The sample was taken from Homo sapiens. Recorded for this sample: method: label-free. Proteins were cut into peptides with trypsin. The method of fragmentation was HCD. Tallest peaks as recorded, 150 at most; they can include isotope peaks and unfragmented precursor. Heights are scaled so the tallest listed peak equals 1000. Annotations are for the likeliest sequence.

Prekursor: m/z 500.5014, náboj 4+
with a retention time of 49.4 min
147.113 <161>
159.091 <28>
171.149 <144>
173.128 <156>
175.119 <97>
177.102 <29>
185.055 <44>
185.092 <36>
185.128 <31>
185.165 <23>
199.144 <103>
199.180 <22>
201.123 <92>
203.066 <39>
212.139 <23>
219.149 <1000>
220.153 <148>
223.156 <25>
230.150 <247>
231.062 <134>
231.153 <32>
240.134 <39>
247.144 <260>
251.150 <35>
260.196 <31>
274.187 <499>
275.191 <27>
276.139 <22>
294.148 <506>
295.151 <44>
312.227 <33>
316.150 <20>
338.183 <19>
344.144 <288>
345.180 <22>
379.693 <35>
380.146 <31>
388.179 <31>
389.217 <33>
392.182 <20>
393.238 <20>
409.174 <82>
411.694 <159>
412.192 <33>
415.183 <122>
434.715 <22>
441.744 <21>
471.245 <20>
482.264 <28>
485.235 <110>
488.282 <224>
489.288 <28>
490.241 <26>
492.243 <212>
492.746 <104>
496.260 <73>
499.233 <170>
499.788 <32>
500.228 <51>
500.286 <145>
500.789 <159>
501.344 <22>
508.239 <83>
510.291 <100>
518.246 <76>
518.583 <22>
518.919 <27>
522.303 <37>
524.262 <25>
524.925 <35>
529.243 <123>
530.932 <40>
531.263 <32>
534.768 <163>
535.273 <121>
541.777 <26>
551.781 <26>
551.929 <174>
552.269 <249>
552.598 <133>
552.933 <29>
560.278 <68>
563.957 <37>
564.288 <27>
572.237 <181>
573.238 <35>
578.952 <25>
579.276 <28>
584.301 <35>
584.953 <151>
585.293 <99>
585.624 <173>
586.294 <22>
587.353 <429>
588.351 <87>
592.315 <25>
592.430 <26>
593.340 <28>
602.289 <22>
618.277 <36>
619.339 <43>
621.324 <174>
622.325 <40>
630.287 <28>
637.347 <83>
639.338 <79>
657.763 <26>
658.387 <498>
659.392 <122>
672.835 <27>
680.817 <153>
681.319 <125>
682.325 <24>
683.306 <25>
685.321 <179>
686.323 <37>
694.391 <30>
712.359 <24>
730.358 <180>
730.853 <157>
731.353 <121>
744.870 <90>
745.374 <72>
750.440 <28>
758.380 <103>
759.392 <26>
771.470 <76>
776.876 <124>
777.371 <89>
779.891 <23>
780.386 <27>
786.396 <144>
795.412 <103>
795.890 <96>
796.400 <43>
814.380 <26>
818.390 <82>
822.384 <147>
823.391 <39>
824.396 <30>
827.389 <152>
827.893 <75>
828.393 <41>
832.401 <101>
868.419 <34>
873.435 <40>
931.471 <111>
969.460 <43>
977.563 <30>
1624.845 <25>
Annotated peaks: y1+ 147.113; a2+ 219.149; a2+ 13C 220.153; y2-CH4SO+ 230.150; y2-CH4SO+ 13C 231.153; b2+ 247.144; y2-H2O+ 276.139; y2+ 294.148; y2+ 13C 295.151; y6-CH4SO++ 379.693; internal-GSKD 388.179; internal-IYD 392.182; y3+ 409.174; y6++ 411.694; y6++ 13C 412.192; y4-CH4SO+ 508.239; y13+++ 518.246; y13+++ 13C 518.583; y13+++ 13C2 518.919; internal-HIYD 529.243; y14+++ 551.929; y4+ 572.237; y4+ 13C 573.238; y15+++ 584.953; y15+++ 13C 585.293; y15+++ 13C2 585.624; y5-CH4SO+ 621.324; y5-CH4SO+ 13C 622.325; y5+ 685.321; y5+ 13C 686.323; y13-CH4SO++ 744.870; y13-CH4SO++ 13C 745.374; y6-CH4SO+ 758.380; y13++ 776.876; y14-H2O++ 818.390; y6+ 822.384; y6+ 13C 823.391; y6+ 13C2 824.396; y14++ 827.389; y14++ 13C 827.893; y14++ 13C2 828.393; y15-NH3++ 868.419
Best hit: FVVTGSKDETIHIYDM[Oxidation]K
Match probability: 0.99
Formula: C89H139N21O29S; Matched intensity: 39%; Bond coverage: 9 of 16; Protein match: p21-activated protein kinase-interacting protein 1 (PAK1IP1, Q9NWT1); Measured neutral mass: 1997.976 Da; Order taken from the database: F1-V2, G5-I11